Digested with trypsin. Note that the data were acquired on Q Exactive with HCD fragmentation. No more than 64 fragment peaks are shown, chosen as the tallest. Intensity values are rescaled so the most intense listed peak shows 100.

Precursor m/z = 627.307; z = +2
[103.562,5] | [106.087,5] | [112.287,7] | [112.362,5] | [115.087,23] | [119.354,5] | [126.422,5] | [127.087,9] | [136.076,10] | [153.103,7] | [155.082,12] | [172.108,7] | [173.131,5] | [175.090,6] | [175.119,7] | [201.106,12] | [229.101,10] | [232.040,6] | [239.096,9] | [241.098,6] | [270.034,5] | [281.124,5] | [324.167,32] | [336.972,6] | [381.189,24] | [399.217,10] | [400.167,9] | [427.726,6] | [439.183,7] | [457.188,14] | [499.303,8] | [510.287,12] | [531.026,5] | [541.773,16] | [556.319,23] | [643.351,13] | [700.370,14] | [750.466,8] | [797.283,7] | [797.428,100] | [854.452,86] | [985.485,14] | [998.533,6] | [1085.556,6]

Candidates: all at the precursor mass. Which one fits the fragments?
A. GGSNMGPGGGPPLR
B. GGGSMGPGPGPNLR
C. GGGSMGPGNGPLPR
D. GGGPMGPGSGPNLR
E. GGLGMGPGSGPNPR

Answer: D

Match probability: 0.99
Peak identities: 175.119 -> y1, 499.303 -> y4, 556.319 -> y5, 643.351 -> y6, 700.370 -> y7, 797.428 -> y8, 399.217 -> y8^2, 854.452 -> y9, 427.726 -> y9^2, 985.485 -> y10, 541.773 -> y11^2, 400.167 -> b5, 457.188 -> b6, 439.183 -> b6-H2O, 127.087 -> int GP-CO, 155.082 -> int GP, 201.106 -> int PM-CO, 229.101 -> int PM